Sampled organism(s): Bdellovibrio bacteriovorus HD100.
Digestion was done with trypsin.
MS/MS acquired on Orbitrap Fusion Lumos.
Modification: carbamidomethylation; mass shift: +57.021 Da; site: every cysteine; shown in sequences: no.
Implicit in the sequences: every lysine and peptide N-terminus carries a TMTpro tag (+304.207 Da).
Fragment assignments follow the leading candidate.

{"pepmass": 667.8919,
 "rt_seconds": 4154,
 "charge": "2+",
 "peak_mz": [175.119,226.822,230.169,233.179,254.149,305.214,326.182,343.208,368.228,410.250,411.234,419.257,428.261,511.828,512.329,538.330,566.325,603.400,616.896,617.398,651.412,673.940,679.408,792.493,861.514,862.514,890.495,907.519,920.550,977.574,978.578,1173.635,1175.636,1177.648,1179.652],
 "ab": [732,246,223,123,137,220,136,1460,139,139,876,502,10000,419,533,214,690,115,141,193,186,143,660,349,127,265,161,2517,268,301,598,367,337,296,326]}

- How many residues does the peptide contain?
  9 residues in total.

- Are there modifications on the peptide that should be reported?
  Nope.

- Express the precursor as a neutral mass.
  Neutral mass: 1333.769 Da; formula: (m/z − 1.00728) × 2.

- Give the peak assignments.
  y1 (175.119), internal PGV (254.149), cleaved tag (305.214), y4-H2O (410.250), y4-NH3 (411.234), b1 (419.257), y4 (428.261), a2 (538.330), b2 (566.325), a3 (651.412), b3 (679.408), b4 (792.493), b5-NH3 (890.495), b5 (907.519)

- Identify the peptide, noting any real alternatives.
  NFIIDPGVR (confidence 99%)

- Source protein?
  General secretion pathway protein D (gspD, Q6MMM9), residues 126 to 134.

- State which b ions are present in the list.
  b1, b2, b3, b4 and b5.